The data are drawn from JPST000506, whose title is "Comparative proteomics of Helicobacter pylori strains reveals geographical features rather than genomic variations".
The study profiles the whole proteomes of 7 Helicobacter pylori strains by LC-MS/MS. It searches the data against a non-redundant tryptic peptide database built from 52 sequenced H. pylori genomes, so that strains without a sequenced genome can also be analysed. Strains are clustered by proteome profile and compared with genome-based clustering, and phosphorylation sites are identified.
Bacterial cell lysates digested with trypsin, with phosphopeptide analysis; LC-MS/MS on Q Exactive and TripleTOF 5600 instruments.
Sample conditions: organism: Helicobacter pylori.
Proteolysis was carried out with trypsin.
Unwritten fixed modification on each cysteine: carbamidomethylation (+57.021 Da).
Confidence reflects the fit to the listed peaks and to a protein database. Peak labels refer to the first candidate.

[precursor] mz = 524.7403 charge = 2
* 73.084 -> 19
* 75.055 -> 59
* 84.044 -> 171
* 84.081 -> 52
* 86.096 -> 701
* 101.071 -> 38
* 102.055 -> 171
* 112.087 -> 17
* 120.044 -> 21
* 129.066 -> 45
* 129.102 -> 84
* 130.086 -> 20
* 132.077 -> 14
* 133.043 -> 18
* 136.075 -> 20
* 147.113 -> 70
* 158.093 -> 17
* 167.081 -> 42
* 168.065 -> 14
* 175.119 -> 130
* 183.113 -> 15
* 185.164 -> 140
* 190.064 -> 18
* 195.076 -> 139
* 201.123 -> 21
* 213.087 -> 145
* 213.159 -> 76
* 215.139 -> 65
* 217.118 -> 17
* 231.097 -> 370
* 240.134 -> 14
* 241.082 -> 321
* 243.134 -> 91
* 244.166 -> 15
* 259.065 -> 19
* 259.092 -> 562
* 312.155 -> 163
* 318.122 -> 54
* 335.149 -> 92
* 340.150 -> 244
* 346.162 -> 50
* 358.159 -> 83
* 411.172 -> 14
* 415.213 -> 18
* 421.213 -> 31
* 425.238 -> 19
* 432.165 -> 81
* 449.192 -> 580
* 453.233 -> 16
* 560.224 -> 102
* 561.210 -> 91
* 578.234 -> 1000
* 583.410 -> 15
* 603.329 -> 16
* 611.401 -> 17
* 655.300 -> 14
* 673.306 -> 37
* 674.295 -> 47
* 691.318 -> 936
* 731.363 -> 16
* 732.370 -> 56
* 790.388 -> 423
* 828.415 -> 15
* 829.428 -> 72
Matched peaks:
578.234	y4
691.318	y5
86.096	immonium L/I
449.192	y3
259.092	b2
790.388	y6
231.097	a2
241.082	b2-H2O
340.150	b3-H2O
84.044	immonium E-H2O
102.055	a1
185.164	internal-VL-CO
175.119	y1
560.224	y4-H2O
335.149	y2
243.134	internal-LE
561.210	y4-NH3
358.159	b3
432.165	y3-NH3
213.159	internal-VL
215.139	internal-LE-CO
318.122	y2-NH3
346.162	y5++
674.295	y5-NH3
673.306	y5-H2O
133.043	immonium C(cam)
112.087	immonium R-NH3
158.093	y1-NH3
453.233	b4-H2O
Top candidate: EEVLENCR
Posterior probability: 0.99
Chemical formula: C41H69N13O17S
Monoisotopic mass: 1047.4655 Da
Precursor error: +0.5 ppm
Explained intensity: 83%
Taxon: Helicobacter pylori